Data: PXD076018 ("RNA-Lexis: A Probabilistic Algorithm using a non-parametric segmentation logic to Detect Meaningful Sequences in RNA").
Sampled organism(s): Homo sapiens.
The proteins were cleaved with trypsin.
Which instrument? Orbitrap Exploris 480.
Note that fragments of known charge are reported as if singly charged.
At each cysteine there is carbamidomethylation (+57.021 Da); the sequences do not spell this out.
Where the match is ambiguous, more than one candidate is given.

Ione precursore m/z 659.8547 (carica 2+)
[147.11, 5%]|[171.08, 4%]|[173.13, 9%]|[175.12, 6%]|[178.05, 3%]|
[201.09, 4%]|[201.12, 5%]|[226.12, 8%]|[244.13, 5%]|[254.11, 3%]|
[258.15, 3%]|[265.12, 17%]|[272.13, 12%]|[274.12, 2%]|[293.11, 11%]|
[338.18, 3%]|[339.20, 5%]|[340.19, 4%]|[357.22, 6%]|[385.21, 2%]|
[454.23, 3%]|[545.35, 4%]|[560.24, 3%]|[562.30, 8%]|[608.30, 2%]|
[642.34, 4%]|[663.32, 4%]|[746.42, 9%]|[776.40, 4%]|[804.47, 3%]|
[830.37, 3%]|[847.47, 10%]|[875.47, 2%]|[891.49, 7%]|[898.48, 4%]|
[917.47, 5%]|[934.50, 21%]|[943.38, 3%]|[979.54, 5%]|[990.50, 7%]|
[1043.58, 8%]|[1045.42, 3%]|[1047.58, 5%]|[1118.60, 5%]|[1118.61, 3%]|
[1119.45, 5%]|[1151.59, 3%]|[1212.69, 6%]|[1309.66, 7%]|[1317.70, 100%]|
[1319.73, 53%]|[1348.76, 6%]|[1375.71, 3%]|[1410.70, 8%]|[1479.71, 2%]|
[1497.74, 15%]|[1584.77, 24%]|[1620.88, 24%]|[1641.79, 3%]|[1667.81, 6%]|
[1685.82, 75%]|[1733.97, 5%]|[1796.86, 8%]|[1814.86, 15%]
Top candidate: EAALSTALSEK(+43.01)R
Estimated confidence: 0.85
Other candidates: none in contention
Chemical formula: C54H95N17O21
Bond coverage: 7 of 11
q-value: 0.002
From protein: Prelamin-A/C (LMNA, P02545)
Protein's organism: Homo sapiens
Order taken from the database: E1-A2, A7-L8, S9-K11
Peaks accounted for:
175.12 → y1
562.30 → y4
746.42 → y6
847.47 → y7
934.50 → y8
1047.58 → y9
1118.61 → y10
201.09 → b2
272.13 → b3
385.21 → b4
917.47 → y8-NH3
254.11 → b3-H2O
454.23 → b5-H2O
244.13 → a3
357.22 → a4